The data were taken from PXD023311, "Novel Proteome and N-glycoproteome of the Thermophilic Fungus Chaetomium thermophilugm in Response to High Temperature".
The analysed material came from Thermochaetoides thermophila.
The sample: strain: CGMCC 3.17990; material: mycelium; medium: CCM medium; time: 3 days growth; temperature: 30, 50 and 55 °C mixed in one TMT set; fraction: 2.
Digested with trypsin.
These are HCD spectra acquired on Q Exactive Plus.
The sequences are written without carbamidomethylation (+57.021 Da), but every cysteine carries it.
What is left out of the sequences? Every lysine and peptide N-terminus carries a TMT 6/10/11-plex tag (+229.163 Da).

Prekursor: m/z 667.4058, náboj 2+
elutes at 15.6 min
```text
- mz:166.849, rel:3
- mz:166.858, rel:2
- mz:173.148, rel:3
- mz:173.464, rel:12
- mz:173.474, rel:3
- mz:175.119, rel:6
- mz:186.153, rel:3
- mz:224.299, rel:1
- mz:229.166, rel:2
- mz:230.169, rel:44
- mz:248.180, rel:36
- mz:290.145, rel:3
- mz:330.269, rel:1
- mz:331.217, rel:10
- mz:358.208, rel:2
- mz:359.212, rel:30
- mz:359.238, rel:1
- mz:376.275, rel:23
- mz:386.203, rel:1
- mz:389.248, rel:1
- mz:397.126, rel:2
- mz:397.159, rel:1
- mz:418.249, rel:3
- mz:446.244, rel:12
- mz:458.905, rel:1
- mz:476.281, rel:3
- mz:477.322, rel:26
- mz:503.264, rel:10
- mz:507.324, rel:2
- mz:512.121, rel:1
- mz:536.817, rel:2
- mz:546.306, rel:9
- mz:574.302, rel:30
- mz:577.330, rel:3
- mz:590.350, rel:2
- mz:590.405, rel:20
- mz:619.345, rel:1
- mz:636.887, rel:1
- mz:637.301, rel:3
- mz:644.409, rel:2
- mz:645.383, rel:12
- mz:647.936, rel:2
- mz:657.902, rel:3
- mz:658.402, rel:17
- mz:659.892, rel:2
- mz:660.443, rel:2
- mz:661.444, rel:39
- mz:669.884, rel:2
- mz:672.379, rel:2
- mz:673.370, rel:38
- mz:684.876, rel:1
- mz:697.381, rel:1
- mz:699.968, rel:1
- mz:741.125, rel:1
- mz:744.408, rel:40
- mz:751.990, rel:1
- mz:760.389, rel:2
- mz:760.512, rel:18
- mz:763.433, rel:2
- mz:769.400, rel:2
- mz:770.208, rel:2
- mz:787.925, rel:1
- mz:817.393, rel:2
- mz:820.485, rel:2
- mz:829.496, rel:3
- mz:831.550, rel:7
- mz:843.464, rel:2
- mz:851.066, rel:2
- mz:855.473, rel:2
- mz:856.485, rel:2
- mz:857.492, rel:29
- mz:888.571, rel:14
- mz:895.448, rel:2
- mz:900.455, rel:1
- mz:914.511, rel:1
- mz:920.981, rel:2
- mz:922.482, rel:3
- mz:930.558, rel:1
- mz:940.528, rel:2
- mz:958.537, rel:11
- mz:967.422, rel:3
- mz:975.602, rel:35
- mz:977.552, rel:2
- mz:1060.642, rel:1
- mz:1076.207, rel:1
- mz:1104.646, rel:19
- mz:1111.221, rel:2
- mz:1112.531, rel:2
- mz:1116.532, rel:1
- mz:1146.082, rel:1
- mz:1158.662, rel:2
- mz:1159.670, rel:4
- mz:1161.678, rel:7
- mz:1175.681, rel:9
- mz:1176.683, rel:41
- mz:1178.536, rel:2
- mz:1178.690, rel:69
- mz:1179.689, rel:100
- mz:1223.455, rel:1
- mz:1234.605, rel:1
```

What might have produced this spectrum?
ESGAVALTK (0.99)

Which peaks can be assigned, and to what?
whole tag = 230.169, b6 = 744.408, y4 = 661.444, b5 = 673.370, y8 = 975.602, b1 = 359.212, b4 = 574.302, b7 = 857.492, y2 = 477.322, y1 = 376.275, y3 = 590.405, y5 = 760.512, p-H2O++ = 658.402, y7 = 888.571, b2 = 446.244, b8 = 958.537, b3 = 503.264, a1 = 331.217, a4 = 546.306, y6 = 831.550, a7 = 829.496, a2 = 418.249, b8-H2O = 940.528

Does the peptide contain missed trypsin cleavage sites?
No missed sites.